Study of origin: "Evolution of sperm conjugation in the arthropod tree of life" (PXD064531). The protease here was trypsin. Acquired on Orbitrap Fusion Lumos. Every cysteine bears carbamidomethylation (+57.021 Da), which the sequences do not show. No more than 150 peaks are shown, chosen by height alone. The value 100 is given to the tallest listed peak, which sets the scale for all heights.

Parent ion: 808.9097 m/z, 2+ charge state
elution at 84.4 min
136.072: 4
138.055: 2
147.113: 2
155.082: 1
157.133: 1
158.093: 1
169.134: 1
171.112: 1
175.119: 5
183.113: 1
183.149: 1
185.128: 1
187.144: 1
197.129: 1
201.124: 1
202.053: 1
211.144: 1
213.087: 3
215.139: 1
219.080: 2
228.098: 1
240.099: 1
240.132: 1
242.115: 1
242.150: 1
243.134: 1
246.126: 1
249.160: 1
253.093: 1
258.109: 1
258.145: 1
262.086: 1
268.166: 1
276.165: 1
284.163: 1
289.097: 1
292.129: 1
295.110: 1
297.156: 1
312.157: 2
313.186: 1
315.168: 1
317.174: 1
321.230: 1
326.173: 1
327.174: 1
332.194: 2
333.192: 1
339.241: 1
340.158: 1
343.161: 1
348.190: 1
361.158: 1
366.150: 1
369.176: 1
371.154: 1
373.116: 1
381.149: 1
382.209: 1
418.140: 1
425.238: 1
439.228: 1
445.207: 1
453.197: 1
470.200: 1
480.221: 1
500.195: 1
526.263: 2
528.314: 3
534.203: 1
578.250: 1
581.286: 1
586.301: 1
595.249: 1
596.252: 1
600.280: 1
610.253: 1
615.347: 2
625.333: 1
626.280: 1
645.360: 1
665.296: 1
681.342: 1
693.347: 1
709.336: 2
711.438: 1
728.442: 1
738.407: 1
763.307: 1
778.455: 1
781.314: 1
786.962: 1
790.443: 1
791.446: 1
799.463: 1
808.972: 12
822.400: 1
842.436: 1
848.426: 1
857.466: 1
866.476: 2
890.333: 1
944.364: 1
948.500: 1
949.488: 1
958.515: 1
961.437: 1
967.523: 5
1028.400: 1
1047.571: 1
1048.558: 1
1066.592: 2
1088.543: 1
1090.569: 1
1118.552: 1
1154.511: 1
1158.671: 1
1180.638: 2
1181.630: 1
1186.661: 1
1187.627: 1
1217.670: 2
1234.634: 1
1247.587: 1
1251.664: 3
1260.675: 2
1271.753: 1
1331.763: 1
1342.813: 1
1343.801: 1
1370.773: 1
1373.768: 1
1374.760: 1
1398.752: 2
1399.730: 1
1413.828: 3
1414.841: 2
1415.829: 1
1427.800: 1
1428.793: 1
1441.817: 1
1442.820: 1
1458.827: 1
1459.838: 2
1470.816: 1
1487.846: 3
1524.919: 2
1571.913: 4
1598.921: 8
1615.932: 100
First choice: AM(ox)FANVTQLVSYTR, 0.90
Modifications: oxidation on M2 | Chemical formula: C71H113N19O22S | Theoretical neutral mass: 1615.8028 Da | Error: +1.2 ppm | Source protein: Mitochondrial carrier protein (g.18897, A0A1B6FGU0) | Residues: 45-58
Peak identities:
175.119 → y1
276.165 → y2
439.228 → y3
526.263 → y4
625.333 → y5
738.407 → y6
866.476 → y7
967.523 → y8
1066.592 → y9
1180.638 → y10
1251.664 → y11
1398.752 → y12
219.080 → b2
366.150 → b3
158.093 → y1-NH3
1234.634 → y11-NH3
155.082 → b2-CH4SO
534.203 → b5-NH3
586.301 → b6-CH4SO